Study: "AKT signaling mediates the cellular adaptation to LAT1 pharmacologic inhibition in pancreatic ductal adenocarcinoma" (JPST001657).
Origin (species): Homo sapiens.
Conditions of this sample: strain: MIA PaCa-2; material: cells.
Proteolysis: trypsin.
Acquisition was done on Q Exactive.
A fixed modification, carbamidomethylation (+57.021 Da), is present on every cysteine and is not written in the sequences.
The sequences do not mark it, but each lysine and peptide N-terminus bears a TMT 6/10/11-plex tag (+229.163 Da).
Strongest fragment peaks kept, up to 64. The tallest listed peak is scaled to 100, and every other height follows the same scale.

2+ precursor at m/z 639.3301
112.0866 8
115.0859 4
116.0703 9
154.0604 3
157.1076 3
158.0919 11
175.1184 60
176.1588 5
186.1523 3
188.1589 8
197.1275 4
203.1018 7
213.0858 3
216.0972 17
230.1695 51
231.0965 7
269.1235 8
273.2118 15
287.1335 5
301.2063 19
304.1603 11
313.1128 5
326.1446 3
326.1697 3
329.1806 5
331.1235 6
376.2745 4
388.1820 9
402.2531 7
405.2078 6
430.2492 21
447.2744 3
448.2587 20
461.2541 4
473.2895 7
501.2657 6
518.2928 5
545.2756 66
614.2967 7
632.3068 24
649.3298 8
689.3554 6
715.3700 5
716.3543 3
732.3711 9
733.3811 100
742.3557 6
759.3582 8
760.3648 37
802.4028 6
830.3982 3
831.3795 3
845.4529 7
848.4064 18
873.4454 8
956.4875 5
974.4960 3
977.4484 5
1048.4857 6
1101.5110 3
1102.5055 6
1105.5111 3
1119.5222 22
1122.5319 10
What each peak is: 112.0866 = imm. R-NH3, 157.1076 = y1-H2O, 158.0919 = y1-NH3, 175.1184 = y1, 230.1695 = whole tag, 287.1335 = y2-NH3, 304.1603 = y2, 461.2541 = b3, 845.4529 = b7, 956.4875 = b8-H2O, 974.4960 = b8
Leading candidate: SGSPISSEER (very likely, 85%)
PTMs: only the fixed ones
Elemental formula: C49[13C]4H89N14[15N]O21
Precursor mass error: -0.4 ppm
Cleavages seen: 4 of 9
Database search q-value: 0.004
Organism: Homo sapiens
Measured neutral mass: 1276.646 Da
Stretches of unproven order: S1-S3, P4-S7